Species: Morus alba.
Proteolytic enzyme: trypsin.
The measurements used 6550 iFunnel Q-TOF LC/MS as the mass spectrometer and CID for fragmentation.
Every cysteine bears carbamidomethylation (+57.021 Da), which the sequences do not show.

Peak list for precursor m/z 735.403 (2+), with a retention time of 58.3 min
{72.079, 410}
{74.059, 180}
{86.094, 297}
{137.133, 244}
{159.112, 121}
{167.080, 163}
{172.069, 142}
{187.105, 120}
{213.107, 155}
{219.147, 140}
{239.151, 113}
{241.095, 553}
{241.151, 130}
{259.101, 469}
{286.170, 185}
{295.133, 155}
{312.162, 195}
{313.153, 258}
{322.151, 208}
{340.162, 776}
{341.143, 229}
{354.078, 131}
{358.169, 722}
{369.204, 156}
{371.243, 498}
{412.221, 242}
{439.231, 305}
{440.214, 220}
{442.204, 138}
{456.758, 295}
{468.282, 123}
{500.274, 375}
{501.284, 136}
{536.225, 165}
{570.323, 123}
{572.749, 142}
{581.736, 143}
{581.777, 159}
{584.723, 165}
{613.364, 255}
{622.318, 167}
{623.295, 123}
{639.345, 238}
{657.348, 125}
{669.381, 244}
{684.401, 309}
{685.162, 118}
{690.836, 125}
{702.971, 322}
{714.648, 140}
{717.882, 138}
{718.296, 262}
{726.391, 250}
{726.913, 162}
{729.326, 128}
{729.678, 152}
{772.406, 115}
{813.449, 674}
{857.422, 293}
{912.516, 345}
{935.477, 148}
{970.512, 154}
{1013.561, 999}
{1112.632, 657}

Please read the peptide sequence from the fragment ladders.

For the precursor at m/z 735.403 in charge state 2+, the neutral mass is 1468.791 Da.

The y ladder begins at 19.018 (water plus a proton) and is read from the C-terminus:
y? 371.243: +352.225 = unidentified residues
y? 500.274: +129.031 = E
y? 613.364: +113.090 = L/I
y? 684.401: +71.037 = A
y? 813.449: +129.048 = E
y? 912.516: +99.067 = V
y? 1013.561: +101.045 = T
y? 1112.632: +99.071 = V
The last y ion falls 357.17 short of MH+, which corresponds to unidentified residues

b series, read from the N-terminus, starting from a proton (1.007):
b2 172.069: +171.062 = a mass that would fit G + N
b3 259.101: +87.032 = S
b4 358.169: +99.068 = V
b? 657.348: +299.179 = a mass that would fit L/I + W
b? 857.422: +200.074 = a mass that would fit A + E
b? 970.512: +113.090 = L/I

Partial sequence: (171.062 Da)SVVTVEALE(352.225 Da). Leu and Ile weigh the same, so both are written L.

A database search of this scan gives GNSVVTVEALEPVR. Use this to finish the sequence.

171.062 = GN (calculated 171.064)
352.225 = PVR (calculated 352.222)
Total: 1468.789 Da calculated, 1468.791 Da from the precursor.

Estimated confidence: secure
Peak assignments:
72.079	immonium V
74.059	immonium T
86.094	immonium L/I
159.112	int SV-CO
172.069	b2
187.105	int SV
241.095	b3-H2O
259.101	b3
340.162	b4-H2O
341.143	b4-NH3
358.169	b4
371.243	y3
439.231	b5-H2O
440.214	b5-NH3
456.758	y8 2+
500.274	y4
613.364	y5
639.345	b7-H2O
657.348	b7
684.401	y6
726.391	prec-H2O 2+
813.449	y7
857.422	b9
912.516	y8
970.512	b10
1013.561	y9
1112.632	y10